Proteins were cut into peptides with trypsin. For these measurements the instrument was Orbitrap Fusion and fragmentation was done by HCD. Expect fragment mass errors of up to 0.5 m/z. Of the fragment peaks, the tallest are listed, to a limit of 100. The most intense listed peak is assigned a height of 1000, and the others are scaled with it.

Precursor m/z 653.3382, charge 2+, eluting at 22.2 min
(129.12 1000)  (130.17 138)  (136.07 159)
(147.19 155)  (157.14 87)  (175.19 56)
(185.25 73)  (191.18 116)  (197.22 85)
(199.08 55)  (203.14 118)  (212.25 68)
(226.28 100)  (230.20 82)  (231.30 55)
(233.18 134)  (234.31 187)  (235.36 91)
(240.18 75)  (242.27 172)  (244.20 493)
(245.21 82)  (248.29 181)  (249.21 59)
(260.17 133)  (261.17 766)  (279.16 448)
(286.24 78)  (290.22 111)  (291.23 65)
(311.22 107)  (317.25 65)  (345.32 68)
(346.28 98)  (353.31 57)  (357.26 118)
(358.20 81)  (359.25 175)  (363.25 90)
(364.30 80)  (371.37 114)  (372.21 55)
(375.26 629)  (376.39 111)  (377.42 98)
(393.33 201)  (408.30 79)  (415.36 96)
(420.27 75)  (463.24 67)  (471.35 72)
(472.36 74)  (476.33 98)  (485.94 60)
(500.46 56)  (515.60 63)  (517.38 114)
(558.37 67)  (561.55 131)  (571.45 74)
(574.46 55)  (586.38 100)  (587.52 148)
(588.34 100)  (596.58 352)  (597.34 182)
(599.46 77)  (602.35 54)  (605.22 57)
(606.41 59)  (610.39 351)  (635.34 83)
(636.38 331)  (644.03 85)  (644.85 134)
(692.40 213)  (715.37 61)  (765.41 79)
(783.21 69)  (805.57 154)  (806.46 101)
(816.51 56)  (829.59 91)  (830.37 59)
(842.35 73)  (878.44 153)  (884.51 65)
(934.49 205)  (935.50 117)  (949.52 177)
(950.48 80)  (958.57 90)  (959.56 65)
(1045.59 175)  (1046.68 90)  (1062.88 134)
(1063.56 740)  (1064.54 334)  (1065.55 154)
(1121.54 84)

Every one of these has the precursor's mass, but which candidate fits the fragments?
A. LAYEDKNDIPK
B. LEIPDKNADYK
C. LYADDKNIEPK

Which one? A, LAYEDKNDIPK.

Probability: 0.99
Ions assigned: 129.12 y1-H2O; 136.07 Imm-Y; 147.19 y1; 157.14 a2; 185.25 b2; 226.28 y2-H2O; 244.20 y2; 357.26 y3; 415.36 y7++; 472.36 y4; 561.55 y9++; 586.38 y5; 816.51 b7-H2O; 829.59 y7; 949.52 b8; 950.48 b8 M+1; 958.57 y8; 959.56 y8 M+1; 1045.59 b9-NH3; 1046.68 b9-NH3 M+1; 1121.54 y9